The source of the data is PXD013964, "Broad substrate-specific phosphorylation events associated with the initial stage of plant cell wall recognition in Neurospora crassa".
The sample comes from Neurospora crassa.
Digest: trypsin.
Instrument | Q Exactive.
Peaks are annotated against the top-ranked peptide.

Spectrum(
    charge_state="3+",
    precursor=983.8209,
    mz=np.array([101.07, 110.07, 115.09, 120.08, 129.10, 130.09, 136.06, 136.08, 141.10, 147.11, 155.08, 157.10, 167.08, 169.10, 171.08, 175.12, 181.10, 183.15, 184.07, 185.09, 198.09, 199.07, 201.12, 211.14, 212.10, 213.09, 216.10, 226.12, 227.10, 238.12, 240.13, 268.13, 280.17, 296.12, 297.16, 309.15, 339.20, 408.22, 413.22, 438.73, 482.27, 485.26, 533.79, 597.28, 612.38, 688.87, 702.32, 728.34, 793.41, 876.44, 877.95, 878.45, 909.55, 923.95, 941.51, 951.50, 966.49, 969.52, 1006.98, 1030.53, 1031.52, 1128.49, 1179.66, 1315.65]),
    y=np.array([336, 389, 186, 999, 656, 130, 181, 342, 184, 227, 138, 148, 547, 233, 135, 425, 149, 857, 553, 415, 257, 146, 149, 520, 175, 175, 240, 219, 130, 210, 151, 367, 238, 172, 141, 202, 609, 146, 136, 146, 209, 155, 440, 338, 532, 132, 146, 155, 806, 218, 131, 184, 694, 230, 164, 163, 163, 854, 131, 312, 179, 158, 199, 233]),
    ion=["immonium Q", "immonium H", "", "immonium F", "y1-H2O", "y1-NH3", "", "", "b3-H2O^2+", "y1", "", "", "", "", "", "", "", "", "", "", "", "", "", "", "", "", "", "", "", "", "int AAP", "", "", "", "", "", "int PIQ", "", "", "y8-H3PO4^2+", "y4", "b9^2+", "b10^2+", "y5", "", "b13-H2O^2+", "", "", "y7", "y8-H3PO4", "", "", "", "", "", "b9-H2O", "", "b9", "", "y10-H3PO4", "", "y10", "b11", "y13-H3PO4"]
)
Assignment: KLGHSEFGLPIQSAAPSTPGT[+79.9663]PVDSTFK
Certainty: good
Also possible: none close
Mass error: +3.0 ppm; Explained intensity: 43%; Bond coverage: 8 of 27; Protein match: Acetyl-CoA carboxylase (NCU08535, Q7SBL5); Residues: 1133-1160; Species: Neurospora crassa; Measured neutral mass: 2948.441 Da